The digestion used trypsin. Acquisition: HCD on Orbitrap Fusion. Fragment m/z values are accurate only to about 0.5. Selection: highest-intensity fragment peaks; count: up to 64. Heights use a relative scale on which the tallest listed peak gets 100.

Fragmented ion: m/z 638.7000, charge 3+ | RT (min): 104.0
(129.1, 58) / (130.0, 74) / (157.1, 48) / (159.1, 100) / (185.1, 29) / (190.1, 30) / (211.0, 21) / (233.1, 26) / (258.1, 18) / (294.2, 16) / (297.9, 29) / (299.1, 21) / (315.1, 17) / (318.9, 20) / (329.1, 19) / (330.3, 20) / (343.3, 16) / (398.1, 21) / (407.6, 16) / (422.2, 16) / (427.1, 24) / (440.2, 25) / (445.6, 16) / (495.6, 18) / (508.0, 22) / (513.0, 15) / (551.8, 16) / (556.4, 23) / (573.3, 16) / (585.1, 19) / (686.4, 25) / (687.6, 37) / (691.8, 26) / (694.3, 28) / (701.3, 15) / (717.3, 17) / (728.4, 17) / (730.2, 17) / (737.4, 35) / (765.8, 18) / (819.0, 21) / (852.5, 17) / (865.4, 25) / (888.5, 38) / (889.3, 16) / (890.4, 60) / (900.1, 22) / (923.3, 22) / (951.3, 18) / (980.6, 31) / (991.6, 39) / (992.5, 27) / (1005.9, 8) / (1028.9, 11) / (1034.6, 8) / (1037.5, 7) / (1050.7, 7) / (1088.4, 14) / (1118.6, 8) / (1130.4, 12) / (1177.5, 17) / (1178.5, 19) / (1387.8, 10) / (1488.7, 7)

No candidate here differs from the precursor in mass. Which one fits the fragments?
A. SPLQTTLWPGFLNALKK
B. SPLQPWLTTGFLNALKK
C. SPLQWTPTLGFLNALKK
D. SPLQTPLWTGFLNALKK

It's D: SPLQTPLWTGFLNALKK.

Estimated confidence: 0.99
Interpreted peaks:
mz,ion
573.3,y5
686.4,y6
890.4,y8
445.6,y8++
991.6,y9
1177.5,y10
1387.8,y12
694.3,y12++
1488.7,y13
865.4,y15++
185.1,b2
737.4,b7
923.3,b8
513.0,b9++
728.4,b13++
129.1,y1-H2O
130.0,y1-NH3
258.1,y2-NH3
556.4,y5-NH3
157.1,a2
398.1,a4
159.1,imm W
992.5,y9 iso1